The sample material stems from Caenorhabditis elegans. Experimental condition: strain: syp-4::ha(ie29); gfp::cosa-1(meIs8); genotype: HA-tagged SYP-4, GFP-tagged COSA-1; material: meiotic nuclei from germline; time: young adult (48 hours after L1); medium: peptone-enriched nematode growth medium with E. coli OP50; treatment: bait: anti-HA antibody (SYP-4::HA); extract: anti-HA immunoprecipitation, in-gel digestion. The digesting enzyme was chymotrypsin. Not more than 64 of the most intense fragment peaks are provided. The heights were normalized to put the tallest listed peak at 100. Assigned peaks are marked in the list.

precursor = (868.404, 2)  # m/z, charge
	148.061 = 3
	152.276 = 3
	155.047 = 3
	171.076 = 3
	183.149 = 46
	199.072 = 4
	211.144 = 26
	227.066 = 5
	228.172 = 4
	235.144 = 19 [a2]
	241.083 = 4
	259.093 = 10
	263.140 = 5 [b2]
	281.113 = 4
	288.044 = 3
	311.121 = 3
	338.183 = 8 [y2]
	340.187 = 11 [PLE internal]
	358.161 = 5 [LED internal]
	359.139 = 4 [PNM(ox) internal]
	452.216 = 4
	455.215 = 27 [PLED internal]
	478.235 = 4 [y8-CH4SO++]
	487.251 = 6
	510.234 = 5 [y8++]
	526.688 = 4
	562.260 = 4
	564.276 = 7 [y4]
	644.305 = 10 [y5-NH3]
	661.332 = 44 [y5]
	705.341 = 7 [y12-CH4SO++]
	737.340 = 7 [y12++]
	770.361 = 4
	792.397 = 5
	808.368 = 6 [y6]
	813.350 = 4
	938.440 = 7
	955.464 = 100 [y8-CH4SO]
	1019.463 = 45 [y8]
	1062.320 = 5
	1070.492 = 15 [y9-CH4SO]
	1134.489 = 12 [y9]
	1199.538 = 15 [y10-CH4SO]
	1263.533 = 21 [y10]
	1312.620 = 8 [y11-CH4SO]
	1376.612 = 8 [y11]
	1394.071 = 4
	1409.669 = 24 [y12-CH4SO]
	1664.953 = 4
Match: YVPLEDPNM(ox)PPERY 0.99
PTMs: oxidation on M9
Calculated mass: 1734.7923 Da
Observed mass: 1734.793 Da